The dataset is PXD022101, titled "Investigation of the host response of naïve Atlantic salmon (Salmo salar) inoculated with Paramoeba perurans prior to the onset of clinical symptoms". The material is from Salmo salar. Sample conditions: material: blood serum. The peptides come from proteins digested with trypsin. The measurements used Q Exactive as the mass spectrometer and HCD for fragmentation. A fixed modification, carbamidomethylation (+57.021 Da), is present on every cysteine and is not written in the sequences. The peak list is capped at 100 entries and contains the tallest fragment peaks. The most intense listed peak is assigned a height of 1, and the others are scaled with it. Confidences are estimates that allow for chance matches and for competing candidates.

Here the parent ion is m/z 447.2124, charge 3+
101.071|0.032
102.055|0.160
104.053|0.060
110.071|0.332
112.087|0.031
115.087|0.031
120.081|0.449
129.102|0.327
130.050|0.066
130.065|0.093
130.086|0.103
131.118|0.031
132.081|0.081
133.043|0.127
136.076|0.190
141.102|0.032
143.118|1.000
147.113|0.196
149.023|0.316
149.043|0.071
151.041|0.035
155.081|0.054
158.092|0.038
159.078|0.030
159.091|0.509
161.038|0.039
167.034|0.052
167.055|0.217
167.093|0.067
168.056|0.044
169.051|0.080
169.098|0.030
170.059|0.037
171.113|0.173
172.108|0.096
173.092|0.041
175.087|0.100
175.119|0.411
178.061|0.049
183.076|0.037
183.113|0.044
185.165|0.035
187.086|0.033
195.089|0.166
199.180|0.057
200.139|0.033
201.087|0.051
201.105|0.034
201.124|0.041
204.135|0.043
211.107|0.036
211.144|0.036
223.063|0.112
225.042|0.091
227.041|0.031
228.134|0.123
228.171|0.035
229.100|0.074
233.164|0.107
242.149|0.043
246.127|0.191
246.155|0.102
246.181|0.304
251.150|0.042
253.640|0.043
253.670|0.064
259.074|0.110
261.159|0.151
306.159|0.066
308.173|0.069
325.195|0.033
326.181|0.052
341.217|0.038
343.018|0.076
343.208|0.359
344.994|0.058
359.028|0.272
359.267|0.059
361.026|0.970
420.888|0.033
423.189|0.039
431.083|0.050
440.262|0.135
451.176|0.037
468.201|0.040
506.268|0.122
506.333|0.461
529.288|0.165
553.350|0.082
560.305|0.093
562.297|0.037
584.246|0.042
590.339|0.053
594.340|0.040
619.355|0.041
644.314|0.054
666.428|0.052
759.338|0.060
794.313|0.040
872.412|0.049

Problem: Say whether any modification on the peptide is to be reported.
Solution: No, none to report.

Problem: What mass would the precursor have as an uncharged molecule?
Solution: (m/z − 1.00728) × 3 = 1338.615 Da.

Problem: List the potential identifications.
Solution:
- CLGHLDDWPAR (firm, 99%)

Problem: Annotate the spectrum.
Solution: 175.12 [y_1], 246.16 [y_2], 343.21 [y_3], 172.11 [y_3^2], 529.29 [y_4], 644.31 [y_5], 759.34 [y_6], 468.20 [b_4], 158.09 [y_1-17], 325.20 [y_3-18], 326.18 [y_3-17], 133.04 [a_1], 246.13 [a_2], 308.17 [int. LGH], 110.07 [Imm-H], 112.09 [Imm-R-17], 159.09 [Imm-W]

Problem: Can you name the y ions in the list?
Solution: y1, y2, y3, y4, y5 and y6.

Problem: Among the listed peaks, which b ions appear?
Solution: b4.